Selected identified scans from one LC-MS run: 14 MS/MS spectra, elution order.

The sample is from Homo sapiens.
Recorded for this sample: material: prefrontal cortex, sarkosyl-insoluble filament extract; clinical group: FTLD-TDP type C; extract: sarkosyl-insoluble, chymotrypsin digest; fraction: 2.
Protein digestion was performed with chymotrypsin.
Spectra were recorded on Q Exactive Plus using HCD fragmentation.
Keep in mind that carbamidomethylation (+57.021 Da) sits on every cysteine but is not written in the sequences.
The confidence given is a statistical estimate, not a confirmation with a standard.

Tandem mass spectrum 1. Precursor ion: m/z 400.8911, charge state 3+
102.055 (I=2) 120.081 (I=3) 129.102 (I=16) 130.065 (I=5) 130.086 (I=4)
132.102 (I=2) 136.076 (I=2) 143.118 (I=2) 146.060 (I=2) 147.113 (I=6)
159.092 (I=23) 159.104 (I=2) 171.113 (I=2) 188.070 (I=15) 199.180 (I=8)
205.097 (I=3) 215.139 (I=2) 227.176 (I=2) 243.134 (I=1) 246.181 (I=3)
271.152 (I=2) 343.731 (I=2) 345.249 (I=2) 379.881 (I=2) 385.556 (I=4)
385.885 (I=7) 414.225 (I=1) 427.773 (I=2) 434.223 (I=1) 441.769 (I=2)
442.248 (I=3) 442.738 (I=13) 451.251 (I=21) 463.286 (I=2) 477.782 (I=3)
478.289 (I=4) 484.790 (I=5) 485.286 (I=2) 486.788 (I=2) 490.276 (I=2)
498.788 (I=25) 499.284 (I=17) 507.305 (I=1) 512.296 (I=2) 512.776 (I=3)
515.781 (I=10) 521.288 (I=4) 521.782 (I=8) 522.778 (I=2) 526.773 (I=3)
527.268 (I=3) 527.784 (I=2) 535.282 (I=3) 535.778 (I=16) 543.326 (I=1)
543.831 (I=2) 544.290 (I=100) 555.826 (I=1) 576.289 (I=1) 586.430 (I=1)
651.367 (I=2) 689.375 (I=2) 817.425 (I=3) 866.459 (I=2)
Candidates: {"LGGRQIRTNW": 0.99}
Ion assignments:
205.097 y1
576.289 y4
689.375 y5
817.425 y6
515.781 y8^2+
544.290 y9^2+
171.113 b2
512.296 b5
441.769 b8^2+
498.788 b9^2+
535.282 y9-H2O^2+
535.778 y9-NH3^2+
490.276 b9-NH3^2+
143.118 a2
271.152 int. GGR
485.286 int. IRTN
159.092 immonium W

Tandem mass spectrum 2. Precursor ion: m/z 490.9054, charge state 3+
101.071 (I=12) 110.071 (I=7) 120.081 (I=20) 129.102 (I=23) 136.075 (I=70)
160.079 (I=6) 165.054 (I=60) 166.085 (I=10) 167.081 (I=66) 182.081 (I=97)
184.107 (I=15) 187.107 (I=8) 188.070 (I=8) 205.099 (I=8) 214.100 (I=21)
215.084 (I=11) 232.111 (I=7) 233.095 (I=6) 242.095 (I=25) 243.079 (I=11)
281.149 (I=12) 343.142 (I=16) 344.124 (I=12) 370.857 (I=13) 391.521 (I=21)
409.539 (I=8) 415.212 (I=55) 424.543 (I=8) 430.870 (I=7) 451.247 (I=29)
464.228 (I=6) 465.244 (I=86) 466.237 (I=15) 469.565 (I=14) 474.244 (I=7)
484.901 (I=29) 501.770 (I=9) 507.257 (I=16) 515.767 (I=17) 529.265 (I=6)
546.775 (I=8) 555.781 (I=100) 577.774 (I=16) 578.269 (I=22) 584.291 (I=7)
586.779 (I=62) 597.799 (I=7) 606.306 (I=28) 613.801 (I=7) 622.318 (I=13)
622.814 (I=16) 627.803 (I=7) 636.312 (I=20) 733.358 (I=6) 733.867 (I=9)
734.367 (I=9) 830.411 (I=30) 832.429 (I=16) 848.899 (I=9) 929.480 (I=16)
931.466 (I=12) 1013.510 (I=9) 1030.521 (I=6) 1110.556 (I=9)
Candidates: {"QMTPGFRKEDVY": 0.90}
Ion assignments:
182.081 y1
281.149 y2
1013.510 y8
507.257 y8^2+
1110.556 y9
555.781 y9^2+
370.857 y9^3+
606.306 y10^2+
546.775 y9-H2O^2+
242.095 b2-H2O
243.079 b2-NH3
343.142 b3-H2O
344.124 b3-NH3
529.265 b9-H2O^2+
586.779 b10-H2O^2+
636.312 b11-H2O^2+
101.071 a1
232.111 a2
484.901 prec-H2O^3+
205.099 int. GF
215.084 int. MT-H2O
233.095 int. MT
120.081 immonium F
136.075 immonium Y

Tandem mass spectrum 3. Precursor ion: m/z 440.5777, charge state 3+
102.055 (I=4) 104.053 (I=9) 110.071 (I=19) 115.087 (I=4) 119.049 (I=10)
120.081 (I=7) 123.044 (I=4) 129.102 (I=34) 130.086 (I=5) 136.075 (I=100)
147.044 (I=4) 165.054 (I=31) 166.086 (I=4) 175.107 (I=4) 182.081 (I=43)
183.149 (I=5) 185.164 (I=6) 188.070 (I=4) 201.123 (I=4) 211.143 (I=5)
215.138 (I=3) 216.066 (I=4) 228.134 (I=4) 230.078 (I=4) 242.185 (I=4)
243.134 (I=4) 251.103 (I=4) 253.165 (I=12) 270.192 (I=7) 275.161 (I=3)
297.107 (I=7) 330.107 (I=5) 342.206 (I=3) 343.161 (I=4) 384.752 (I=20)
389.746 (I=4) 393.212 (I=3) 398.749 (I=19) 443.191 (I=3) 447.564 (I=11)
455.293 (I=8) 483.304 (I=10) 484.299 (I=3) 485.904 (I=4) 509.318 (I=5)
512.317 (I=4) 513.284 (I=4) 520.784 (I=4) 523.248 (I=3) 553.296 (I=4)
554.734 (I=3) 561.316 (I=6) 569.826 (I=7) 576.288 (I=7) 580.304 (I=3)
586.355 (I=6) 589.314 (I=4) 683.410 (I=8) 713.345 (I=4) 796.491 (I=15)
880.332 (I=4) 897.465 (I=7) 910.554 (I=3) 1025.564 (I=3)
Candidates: {"IKKESPLLNDY": 0.99}
Ion assignments:
182.081 y1
297.107 y2
242.185 b2
586.355 b5
683.410 b6
342.206 b6^2+
796.491 b7
398.749 b7^2+
455.293 b8^2+
512.317 b9^2+
569.826 b10^2+
389.746 b7-H2O^2+
561.316 b10-NH3^2+
183.149 int. PL-CO
211.143 int. PL
228.134 int. LN
230.078 int. ND
343.161 int. LND
553.296 int. PLLND
102.055 immonium E
136.075 immonium Y

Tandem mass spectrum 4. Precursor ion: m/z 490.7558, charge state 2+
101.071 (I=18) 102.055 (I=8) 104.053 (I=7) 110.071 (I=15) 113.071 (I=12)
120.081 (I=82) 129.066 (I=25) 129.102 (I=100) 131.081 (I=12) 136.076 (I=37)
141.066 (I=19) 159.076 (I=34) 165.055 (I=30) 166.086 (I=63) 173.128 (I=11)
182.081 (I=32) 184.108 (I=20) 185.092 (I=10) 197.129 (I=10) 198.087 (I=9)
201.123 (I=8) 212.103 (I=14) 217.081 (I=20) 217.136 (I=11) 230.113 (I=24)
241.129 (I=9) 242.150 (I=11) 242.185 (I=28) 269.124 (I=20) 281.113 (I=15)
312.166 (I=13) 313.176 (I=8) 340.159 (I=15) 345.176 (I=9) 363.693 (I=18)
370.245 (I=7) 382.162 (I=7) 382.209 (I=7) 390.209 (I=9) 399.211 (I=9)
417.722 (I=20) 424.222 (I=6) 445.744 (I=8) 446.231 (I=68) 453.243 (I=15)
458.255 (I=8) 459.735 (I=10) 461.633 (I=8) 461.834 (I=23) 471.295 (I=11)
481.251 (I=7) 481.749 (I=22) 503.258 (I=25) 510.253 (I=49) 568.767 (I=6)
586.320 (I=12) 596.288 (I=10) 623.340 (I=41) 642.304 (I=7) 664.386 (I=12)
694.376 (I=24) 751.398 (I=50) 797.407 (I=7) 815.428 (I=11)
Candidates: {"AGTGALKTDF": 0.99}
Ion assignments:
166.086 y1
281.113 y2
382.162 y3
510.253 y4
623.340 y5
694.376 y6
751.398 y7
129.066 b2
230.113 b3
815.428 b9
417.722 y8-H2O^2+
446.231 y9-H2O^2+
212.103 b3-H2O
269.124 b4-H2O
340.159 b5-H2O
453.243 b6-H2O
797.407 b9-H2O
399.211 b9-H2O^2+
101.071 a2
481.749 prec-H2O^2+
131.081 int. GT-CO
141.066 int. GT-H2O
159.076 int. GT
217.081 int. TD
242.150 int. GAL
242.185 int. LK
345.176 int. KTD
370.245 int. GALK
120.081 immonium F

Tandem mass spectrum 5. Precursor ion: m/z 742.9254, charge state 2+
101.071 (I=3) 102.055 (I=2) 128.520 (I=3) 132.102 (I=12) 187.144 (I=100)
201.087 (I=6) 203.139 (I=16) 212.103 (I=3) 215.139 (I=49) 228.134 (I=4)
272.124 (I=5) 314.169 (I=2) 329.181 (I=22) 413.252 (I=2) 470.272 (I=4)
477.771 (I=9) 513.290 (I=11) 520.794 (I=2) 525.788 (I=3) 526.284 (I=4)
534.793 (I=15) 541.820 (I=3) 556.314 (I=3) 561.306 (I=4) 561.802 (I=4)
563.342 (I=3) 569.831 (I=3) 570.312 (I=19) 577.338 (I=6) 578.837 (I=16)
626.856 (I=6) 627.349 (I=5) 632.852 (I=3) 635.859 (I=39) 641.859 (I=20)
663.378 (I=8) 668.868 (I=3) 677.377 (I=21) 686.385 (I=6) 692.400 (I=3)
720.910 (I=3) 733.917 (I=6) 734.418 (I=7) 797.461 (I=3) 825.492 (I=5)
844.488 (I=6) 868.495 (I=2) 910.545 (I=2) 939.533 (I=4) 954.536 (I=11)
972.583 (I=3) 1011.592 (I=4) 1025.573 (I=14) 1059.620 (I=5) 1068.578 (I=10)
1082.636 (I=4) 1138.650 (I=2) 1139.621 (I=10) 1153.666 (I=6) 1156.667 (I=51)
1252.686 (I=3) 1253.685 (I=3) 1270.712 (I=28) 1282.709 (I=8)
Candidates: {"TINPSKRITAAEAL": 0.99}
Ion assignments:
132.102 y1
203.139 y2
844.488 y8
972.583 y9
1059.620 y10
1156.667 y11
578.837 y11^2+
1270.712 y12
635.859 y12^2+
692.400 y13^2+
215.139 b2
329.181 b3
797.461 b7
910.545 b8
1011.592 b9
1082.636 b10
541.820 b10^2+
1153.666 b11
577.338 b11^2+
1282.709 b12
641.859 b12^2+
677.377 b13^2+
314.169 y3-H2O
1138.650 y11-H2O
569.831 y11-H2O^2+
1253.685 y12-NH3
626.856 y12-H2O^2+
627.349 y12-NH3^2+
632.852 b12-H2O^2+
668.868 b13-NH3^2+
187.144 a2
733.917 prec-H2O^2+
734.418 prec-NH3^2+
201.087 int. AE
212.103 int. NP
228.134 int. IN
272.124 int. AAE
102.055 immonium E

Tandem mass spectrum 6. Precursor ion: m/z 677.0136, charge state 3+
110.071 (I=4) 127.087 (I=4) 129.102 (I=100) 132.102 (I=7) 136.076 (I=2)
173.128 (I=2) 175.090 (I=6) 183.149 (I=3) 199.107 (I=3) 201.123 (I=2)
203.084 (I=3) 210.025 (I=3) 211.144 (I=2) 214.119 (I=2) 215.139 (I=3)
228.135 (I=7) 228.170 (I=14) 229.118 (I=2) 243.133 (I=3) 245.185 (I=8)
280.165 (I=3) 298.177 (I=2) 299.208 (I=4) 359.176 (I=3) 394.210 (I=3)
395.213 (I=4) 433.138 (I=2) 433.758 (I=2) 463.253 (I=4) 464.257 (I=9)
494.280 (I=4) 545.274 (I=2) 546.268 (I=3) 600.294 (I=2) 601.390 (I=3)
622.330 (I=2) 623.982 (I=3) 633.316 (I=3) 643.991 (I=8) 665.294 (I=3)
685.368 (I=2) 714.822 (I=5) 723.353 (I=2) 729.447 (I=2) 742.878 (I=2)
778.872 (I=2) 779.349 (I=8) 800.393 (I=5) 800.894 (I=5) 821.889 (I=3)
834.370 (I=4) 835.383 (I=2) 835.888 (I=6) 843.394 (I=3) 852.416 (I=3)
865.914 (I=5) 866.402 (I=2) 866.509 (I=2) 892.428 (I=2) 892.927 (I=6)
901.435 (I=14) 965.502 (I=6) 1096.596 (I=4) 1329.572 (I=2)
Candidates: {"VKAMDDSSVTEHQKVELL": 0.99}
Ion assignments:
132.102 y1
245.185 y2
601.390 y5
729.447 y6
866.509 y7
433.758 y7^2+
1096.596 y9
685.368 y12^2+
742.878 y13^2+
800.393 y14^2+
865.914 y15^2+
901.435 y16^2+
643.991 y17^3+
228.170 b2
299.208 b3
545.274 b5
834.370 b8
714.822 b13^2+
778.872 b14^2+
892.927 b16^2+
892.428 y16-H2O^2+
211.144 b2-NH3
433.138 int. AMDD
110.071 immonium H
800.894 y14^2+ M+1

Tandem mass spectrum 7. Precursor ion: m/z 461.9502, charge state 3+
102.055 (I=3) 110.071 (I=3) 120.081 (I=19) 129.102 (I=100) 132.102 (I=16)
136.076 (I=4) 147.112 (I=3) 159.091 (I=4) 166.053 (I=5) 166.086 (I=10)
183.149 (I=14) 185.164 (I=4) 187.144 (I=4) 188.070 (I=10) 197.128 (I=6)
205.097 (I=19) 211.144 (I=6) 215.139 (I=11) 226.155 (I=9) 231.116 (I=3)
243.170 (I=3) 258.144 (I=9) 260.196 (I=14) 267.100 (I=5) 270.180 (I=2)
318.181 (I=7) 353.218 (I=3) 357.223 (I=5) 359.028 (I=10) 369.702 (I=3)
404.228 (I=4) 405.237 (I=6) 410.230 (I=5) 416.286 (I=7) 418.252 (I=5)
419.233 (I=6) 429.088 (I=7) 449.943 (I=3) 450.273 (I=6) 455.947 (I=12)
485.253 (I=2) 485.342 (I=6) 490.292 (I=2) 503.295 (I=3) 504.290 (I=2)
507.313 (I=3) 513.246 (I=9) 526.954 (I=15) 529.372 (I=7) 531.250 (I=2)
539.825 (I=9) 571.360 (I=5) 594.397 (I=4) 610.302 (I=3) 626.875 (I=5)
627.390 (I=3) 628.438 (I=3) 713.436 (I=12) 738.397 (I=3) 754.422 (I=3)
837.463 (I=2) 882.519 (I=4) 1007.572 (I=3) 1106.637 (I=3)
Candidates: {"ELKCPKVIGVKL": 0.99}
Ion assignments:
132.102 y1
260.196 y2
416.286 y4
529.372 y5
628.438 y6
507.313 y9^2+
571.360 y10^2+
626.875 b11^2+
243.170 y2-NH3
353.218 b3-H2O
513.246 b4-H2O
610.302 b5-H2O
738.397 b6-H2O
369.702 b6-H2O^2+
837.463 b7-H2O
419.233 b7-H2O^2+
1007.572 b9-H2O
504.290 b9-H2O^2+
1106.637 b10-H2O
102.055 a1
215.139 a2
455.947 prec-H2O^3+
270.180 int. VIG
485.253 int. CPKV
594.397 int. PKVIGV

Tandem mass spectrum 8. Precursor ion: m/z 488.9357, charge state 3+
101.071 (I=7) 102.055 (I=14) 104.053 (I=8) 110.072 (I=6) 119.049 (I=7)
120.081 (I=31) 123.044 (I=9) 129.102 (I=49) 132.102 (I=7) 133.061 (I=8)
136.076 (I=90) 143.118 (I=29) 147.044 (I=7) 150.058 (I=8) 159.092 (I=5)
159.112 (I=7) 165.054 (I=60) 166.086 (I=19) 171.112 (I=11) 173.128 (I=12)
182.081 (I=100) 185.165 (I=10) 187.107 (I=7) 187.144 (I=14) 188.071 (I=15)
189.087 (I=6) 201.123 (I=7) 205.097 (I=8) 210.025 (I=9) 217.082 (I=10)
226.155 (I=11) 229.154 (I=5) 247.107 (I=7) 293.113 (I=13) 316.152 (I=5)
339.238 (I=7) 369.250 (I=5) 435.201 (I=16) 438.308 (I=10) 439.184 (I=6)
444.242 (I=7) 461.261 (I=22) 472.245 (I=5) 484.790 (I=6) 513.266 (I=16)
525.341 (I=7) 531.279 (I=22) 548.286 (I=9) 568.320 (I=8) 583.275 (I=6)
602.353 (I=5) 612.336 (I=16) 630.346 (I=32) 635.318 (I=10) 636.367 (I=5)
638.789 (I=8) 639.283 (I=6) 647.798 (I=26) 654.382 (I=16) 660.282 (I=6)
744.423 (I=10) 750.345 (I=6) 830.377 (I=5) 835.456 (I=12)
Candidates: {"KSVESVPKLVSEY": 0.90}
Ion assignments:
182.081 y1
835.456 y7
444.242 b4
531.279 b5
630.346 b6
484.790 b9^2+
293.113 y2-H2O
513.266 b5-H2O
612.336 b6-H2O
602.353 a6
316.152 int. SVE
339.238 int. PKL
438.308 int. VPKL
525.341 int. PKLVS
654.382 int. PKLVSE
102.055 immonium E
136.076 immonium Y

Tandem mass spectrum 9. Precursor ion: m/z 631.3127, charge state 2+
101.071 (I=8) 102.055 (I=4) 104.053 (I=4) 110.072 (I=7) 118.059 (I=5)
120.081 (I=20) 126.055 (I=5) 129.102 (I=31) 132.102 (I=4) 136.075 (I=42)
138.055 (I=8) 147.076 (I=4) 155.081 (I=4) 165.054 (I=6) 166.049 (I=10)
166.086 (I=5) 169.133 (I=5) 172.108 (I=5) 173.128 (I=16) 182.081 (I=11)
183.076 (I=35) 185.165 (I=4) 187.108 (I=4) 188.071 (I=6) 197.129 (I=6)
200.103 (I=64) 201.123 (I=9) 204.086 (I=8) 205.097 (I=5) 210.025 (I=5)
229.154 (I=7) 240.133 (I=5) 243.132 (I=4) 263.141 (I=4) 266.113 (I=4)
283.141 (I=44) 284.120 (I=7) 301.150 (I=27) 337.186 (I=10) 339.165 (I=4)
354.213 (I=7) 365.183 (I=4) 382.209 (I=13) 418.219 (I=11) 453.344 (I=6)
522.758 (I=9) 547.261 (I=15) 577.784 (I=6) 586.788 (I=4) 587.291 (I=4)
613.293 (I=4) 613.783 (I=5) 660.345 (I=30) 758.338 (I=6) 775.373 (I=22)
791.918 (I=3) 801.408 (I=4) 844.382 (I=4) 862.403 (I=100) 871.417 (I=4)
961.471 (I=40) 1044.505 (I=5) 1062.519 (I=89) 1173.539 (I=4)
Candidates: {"AQTVSDIERGW": 0.99}
Ion assignments:
205.097 y1
418.219 y3
547.261 y4
660.345 y5
775.373 y6
862.403 y7
961.471 y8
1062.519 y9
200.103 b2
301.150 b3
758.338 y6-NH3
1044.505 y9-H2O
522.758 y9-H2O^2+
586.788 y10-H2O^2+
183.076 b2-NH3
283.141 b3-H2O
284.120 b3-NH3
382.209 b4-H2O
172.108 a2
173.128 int. TV-CO
187.108 int. VS
201.123 int. TV
243.132 int. IE
101.071 immonium Q
102.055 immonium E
587.291 y10-H2O^2+ M+1

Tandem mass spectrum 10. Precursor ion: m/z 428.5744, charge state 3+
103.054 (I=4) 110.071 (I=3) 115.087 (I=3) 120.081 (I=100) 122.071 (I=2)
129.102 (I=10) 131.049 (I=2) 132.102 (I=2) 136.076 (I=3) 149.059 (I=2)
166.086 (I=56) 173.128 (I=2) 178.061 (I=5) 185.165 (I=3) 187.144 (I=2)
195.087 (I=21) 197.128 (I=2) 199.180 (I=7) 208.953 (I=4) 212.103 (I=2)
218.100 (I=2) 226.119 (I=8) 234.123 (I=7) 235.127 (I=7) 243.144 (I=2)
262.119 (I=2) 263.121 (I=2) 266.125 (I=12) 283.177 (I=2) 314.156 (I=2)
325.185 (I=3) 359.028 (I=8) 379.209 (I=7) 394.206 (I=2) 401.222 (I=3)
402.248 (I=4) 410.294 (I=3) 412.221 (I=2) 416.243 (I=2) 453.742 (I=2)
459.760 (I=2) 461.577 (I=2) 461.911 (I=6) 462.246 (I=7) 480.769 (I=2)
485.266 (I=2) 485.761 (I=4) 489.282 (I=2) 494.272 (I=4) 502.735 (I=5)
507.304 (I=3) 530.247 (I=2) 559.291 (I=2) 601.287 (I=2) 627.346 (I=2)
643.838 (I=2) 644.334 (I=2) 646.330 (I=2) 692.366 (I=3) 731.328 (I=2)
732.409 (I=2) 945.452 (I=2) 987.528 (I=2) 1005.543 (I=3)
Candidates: {"GHALKPQVSSIF": 0.99}
Ion assignments:
166.086 y1
195.087 b2
266.125 b3
379.209 b4
507.304 b5
732.409 b7
416.243 b8^2+
459.760 b9^2+
1005.543 b10
987.528 b10-H2O
494.272 b10-H2O^2+
226.119 int. PQ
325.185 int. PQV
412.221 int. PQVS
110.071 immonium H
120.081 immonium F

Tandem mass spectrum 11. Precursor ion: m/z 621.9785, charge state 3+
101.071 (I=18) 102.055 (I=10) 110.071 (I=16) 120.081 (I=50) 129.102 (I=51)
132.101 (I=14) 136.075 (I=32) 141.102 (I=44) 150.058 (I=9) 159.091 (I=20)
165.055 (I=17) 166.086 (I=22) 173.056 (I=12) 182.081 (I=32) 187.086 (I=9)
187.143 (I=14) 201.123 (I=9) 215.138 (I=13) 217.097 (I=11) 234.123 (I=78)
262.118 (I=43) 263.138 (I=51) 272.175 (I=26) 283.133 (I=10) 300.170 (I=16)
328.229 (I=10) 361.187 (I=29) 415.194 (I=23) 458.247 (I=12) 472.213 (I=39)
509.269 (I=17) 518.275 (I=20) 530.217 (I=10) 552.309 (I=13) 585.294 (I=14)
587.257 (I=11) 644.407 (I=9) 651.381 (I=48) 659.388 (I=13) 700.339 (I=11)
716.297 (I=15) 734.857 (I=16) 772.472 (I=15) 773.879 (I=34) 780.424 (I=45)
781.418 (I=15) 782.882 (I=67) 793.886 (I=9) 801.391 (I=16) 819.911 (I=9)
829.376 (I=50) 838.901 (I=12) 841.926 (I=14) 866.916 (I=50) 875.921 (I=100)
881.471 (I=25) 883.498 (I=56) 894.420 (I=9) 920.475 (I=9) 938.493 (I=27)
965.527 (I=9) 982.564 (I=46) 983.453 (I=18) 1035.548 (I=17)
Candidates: {"IWERDEPGTEVRITY": 0.99}
Ion assignments:
182.081 y1
552.309 y4
651.381 y5
780.424 y6
881.471 y7
938.493 y8
1035.548 y9
518.275 y9^2+
782.882 y13^2+
875.921 y14^2+
300.170 b2
700.339 b5
829.376 b6
415.194 b6^2+
983.453 b8
734.857 b12^2+
841.926 b14^2+
920.475 y8-H2O
509.269 y9-H2O^2+
773.879 y13-H2O^2+
866.916 y14-H2O^2+
272.175 a2
801.391 a6
187.143 int. IT-CO
215.138 int. IT
530.217 int. ERDE
587.257 int. WERD
102.055 immonium E
136.075 immonium Y
159.091 immonium W

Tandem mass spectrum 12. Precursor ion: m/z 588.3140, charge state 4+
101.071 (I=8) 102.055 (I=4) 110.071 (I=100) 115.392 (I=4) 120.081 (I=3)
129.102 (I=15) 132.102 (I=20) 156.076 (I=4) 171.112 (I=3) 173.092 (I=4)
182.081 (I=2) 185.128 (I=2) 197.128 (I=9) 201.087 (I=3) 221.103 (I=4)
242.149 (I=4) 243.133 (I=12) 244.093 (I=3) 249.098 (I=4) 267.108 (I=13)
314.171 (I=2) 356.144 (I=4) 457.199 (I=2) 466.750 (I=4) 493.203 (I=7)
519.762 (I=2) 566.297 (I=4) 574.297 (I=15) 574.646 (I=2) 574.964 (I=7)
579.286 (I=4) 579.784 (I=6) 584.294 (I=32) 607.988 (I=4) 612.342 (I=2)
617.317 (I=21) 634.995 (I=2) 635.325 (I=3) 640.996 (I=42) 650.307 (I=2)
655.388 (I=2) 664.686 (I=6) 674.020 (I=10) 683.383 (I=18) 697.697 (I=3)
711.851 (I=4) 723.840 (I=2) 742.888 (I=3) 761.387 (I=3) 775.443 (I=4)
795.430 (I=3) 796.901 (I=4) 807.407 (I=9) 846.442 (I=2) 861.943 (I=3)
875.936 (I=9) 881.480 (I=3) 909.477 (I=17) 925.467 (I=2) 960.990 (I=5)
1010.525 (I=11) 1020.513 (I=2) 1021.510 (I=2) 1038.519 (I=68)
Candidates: {"AEKTAQLERSLQEEHVAVAQL": 0.99}
Ion assignments:
132.102 y1
574.646 y15^3+
201.087 b2
742.888 b13^2+
807.407 b14^2+
875.936 b15^2+
584.294 b15^3+
925.467 b16^2+
617.317 b16^3+
960.990 b17^2+
640.996 b17^3+
1010.525 b18^2+
674.020 b18^3+
697.697 b19^3+
242.149 y2-H2O
243.133 y2-NH3
314.171 y3-NH3
173.092 a2
171.112 int. VA
249.098 int. EH-H2O
267.108 int. EH
101.071 immonium Q
102.055 immonium E
110.071 immonium H

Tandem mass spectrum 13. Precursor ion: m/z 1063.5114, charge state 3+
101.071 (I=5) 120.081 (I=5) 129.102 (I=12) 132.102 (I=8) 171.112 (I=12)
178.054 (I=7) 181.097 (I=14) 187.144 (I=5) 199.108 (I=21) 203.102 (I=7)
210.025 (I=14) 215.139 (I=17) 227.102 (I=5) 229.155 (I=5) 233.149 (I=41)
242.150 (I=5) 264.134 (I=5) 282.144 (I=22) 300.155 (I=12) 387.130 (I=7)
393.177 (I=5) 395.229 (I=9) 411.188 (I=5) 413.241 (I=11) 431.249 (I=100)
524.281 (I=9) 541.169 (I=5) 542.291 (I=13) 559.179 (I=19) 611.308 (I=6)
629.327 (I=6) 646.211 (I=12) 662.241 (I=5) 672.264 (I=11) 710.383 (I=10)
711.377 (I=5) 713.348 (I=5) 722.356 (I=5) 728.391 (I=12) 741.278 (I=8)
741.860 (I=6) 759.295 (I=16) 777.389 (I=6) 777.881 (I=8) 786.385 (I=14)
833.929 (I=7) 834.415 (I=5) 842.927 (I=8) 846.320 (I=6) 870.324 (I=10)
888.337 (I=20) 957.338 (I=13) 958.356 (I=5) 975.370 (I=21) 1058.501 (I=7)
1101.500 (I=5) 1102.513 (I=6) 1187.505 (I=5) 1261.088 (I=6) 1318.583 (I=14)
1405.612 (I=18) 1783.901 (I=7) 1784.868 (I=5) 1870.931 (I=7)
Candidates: {"EGKQVSVTNDGSQLGALVSPECGDLSEPTTL": 0.90}
Ion assignments:
132.102 y1
233.149 y2
431.249 y4
1318.583 y12
1405.612 y13
542.291 b5
629.327 b6
728.391 b7
1058.501 b10
722.356 b14^2+
786.385 b16^2+
842.927 b17^2+
1783.901 b18
1870.931 b19
215.139 y2-H2O
413.241 y4-H2O
524.281 b5-H2O
611.308 b6-H2O
710.383 b7-H2O
713.348 b14-H2O^2+
741.860 b15-H2O^2+
833.929 b17-H2O^2+
834.415 b17-NH3^2+
171.112 int. LG
181.097 int. PT-H2O
199.108 int. PT
203.102 int. TT
227.102 int. PE
242.150 int. QL
282.144 int. PTT-H2O
300.155 int. PTT
387.130 int. PEC
559.179 int. PECGD
672.264 int. PECGDL
101.071 immonium Q

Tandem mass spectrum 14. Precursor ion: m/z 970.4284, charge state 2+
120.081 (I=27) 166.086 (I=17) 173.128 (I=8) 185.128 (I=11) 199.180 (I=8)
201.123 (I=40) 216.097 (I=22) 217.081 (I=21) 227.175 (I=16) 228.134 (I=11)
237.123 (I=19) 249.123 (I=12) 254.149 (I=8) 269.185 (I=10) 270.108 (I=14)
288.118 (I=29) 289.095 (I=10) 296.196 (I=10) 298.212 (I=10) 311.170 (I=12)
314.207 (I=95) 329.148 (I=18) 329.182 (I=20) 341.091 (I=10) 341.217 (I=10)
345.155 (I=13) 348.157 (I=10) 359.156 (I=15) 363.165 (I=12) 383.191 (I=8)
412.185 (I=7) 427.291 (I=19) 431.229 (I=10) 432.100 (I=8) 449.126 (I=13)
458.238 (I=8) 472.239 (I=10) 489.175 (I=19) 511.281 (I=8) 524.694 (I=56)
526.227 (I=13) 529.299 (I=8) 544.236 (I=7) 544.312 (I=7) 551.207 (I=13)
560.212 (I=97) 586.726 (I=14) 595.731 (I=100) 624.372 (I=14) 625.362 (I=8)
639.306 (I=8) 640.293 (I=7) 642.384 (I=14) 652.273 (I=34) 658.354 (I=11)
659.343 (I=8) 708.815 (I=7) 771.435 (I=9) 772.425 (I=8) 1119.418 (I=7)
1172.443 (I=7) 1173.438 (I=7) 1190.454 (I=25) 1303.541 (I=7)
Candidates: {"QCCPTSDGAAAAILASEAF": 0.90}
Ion assignments:
166.086 y1
237.123 y2
289.095 b2
449.126 b3
1119.418 b11
1190.454 b12
1303.541 b13
348.157 y3-H2O
432.100 b3-NH3
1172.443 b12-H2O
1173.438 b12-NH3
120.081 immonium F